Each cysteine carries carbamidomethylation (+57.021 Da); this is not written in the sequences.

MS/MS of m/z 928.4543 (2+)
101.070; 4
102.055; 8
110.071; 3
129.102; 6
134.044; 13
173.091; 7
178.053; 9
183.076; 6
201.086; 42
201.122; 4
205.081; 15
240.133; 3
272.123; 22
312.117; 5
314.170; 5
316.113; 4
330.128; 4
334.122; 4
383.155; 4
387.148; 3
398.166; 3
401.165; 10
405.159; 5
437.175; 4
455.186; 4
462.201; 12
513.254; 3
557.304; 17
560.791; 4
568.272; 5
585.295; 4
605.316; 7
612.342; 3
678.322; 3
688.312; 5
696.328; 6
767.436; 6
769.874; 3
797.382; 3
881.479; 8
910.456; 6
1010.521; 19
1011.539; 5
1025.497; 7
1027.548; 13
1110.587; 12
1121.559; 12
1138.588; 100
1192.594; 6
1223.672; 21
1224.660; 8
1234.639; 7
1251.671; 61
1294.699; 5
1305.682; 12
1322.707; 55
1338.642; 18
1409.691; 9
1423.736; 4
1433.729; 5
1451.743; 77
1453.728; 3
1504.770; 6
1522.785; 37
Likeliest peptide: LSAERPLNEQIAEAEAD, confident, 99%
Mods: none | Molecular formula: C77H126N22O31 | Calculated monoisotopic mass: 1854.8959 Da | Cleavages seen: 12 of 16 | Source protein: Secretogranin-3 (Scg3, P47867) | Species: Mus musculus | Precursor neutral mass: 1854.894 Da
Marked peaks: 101.070 Imm-Q | 102.055 Imm-E | 134.044 y1 | 173.091 int. AE-CO | 183.076 int. AE-H2O | 201.086 int. AE | 201.122 b2 | 205.081 y2 | 272.123 int. AEA | 312.117 int. EAE-H2O | 314.170 int. IAE | 316.113 y3-H2O | 330.128 int. EAE | 334.122 y3 | 387.148 y4-H2O | 401.165 int. AEAE | 405.159 y4 | 557.304 b5 | 560.791 b10-H2O++ | 767.436 b7 | 881.479 b8 | 1010.521 b9 | 1110.587 a10 | 1121.559 b10-NH3 | 1138.588 b10 | 1223.672 a11 | 1234.639 b11-NH3 | 1251.671 b11 | 1294.699 a12 | 1305.682 b12-NH3 | 1322.707 b12 | 1433.729 b13-H2O | 1451.743 b13 | 1504.770 b14-H2O | 1522.785 b14

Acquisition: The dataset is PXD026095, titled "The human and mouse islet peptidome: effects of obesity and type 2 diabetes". The study covers Homo sapiens and Mus musculus. Enzyme: none (no digestion step). Acquisition was done on Q Exactive.